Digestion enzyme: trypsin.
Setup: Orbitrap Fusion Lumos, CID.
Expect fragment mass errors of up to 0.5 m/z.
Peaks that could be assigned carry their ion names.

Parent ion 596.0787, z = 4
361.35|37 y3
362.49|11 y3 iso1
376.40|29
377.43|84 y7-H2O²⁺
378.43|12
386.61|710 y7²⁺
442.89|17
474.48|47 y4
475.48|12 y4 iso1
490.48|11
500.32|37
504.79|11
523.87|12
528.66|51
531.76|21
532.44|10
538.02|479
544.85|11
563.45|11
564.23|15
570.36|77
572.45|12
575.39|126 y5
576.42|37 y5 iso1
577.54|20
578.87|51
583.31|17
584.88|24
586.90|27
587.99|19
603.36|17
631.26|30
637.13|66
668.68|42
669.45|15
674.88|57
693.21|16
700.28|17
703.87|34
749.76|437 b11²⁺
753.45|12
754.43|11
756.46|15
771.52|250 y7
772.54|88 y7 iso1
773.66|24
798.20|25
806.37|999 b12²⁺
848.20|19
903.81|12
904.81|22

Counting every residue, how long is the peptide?
19 residues in total.

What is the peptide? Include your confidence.
(+229.16)-VEHESFEEPALIPVTLSVR (almost certain, 99%)